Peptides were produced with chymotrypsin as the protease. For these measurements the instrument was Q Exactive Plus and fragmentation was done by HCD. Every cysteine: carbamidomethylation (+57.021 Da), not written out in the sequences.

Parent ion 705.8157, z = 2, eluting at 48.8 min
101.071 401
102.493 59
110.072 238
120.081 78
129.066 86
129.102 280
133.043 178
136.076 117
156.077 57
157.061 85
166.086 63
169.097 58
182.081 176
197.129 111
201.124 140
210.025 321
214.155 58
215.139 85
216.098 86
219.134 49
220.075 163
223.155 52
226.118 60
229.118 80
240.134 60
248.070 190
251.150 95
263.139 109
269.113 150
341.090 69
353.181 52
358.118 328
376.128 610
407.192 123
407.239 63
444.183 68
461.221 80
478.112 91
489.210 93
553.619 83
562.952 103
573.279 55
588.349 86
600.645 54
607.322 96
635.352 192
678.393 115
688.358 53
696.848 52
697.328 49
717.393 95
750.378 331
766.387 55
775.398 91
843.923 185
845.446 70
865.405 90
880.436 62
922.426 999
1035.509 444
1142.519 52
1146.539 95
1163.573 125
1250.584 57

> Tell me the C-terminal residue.
Residue: tyrosine (Y).

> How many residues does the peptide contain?
The peptide is 12 residues long.

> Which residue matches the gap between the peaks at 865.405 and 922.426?
Peak-to-peak difference 57.021; matches glycine (G), residue mass 57.021.

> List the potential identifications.
CSQIGDDRPISY
Estimated probability: 99%

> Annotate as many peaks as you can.
182.081,y1
269.113,y2
635.352,y5
750.378,y6
865.405,y7
922.426,y8
1035.509,y9
1163.573,y10
248.070,b2
376.128,b3
489.210,b4
1142.519,b10
1146.539,y10-NH3
573.279,y10-H2O++
358.118,b3-H2O
133.043,a1
220.075,a2
461.221,a4
201.124,internal IS
216.098,internal SQ
444.183,internal GDDR
101.071,Q immonium
136.076,Y immonium

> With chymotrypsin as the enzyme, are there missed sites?
Zero missed sites.

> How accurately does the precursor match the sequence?
The theoretical m/z is 705.8195, which gives an error of -5.4 ppm.